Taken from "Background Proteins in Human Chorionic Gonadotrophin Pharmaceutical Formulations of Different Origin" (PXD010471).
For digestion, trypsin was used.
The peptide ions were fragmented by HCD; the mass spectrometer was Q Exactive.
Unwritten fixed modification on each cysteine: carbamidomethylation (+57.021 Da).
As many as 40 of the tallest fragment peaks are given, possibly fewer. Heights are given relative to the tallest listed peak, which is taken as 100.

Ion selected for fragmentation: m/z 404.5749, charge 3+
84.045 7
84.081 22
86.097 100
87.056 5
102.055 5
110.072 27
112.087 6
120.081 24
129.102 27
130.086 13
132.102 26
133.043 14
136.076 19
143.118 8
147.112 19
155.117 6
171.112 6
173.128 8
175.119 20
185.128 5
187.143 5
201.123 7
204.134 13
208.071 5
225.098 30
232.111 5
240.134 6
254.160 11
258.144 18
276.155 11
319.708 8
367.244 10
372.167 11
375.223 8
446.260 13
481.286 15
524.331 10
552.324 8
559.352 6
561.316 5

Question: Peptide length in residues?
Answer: 11 amino acid residues.

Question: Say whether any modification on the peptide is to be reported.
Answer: No reportable modification.

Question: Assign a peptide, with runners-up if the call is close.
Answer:
1. RPINATLAVEK, probability 0.99

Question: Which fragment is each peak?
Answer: {"147.11": "y1", "276.16": "y2", "375.22": "y3", "446.26": "y4", "254.16": "b2", "367.24": "b3", "481.29": "b4", "552.32": "b5", "129.10": "y1-H2O", "130.09": "y1-NH3", "258.14": "y2-H2O", "175.12": "b3-H2O^2+", "524.33": "a5", "143.12": "int. AV-CO", "171.11": "int. AV", "185.13": "int. LA", "84.05": "E-H2O immonium", "84.08": "K-NH3 immonium", "86.10": "L/I immonium", "87.06": "N immonium", "102.06": "E immonium", "112.09": "R-NH3 immonium"}

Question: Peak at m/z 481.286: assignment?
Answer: m/z 481.286, ion b4, the first 4 residues (RPIN), charge 1+.

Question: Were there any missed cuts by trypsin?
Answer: It has none.

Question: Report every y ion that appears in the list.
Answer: y1, y2, y3 and y4.

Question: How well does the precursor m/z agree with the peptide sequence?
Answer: Expected m/z 404.5751; deviation -0.4 ppm.